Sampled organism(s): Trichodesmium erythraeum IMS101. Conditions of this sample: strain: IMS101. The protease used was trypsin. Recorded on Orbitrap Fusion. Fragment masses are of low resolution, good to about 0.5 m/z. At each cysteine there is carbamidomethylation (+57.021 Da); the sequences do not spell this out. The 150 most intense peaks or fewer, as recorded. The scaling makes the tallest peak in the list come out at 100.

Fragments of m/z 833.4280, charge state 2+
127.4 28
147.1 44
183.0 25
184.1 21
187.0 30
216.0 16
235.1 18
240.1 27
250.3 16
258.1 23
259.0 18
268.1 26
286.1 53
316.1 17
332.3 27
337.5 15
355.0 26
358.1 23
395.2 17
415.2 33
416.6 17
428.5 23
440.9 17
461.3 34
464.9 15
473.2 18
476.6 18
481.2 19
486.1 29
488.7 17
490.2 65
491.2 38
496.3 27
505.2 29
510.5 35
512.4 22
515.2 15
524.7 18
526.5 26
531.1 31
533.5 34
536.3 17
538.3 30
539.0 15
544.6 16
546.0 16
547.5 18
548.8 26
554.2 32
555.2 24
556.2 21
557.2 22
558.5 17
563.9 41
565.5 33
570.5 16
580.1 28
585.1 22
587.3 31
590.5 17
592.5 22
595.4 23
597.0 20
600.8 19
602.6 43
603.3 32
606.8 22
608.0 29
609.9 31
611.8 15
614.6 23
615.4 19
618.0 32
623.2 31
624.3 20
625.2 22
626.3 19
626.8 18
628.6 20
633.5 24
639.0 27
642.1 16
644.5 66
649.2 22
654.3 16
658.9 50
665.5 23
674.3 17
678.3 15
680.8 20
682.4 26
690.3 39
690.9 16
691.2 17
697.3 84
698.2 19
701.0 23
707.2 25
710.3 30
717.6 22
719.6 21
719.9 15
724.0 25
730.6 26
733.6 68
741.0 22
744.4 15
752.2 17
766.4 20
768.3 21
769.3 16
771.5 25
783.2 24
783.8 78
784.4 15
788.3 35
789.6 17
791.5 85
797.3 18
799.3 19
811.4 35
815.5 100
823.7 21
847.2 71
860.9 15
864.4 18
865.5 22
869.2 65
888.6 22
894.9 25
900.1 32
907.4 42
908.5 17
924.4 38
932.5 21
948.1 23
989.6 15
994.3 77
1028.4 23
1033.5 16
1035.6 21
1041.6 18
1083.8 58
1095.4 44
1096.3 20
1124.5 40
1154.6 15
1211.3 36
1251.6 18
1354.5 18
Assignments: y_1 (147.1) | y_4 (490.2) | y_6 (766.4) | y_8 (994.3) | y_10 (1251.6) | y_12++ (783.8) | b_2 (286.1) | b_3 (415.2) | b_2-H2O (268.1) | b_5-H2O (654.3) | a_4 (515.2) | a_2 or y_2-NH3 (258.1)
Candidate: VWEKEDIYLSQQK 0.99
PTMs: none | Molecular formula: C76H116N18O24 | Precursor error: +0.3 ppm | Protein match: Methionine--tRNA ligase (metG, Q114L1) | Position in protein: 117-129 | Organism: Trichodesmium erythraeum | Stretches of unproven order: K4-E5, D6-I7, Y8-L9, S10-Q12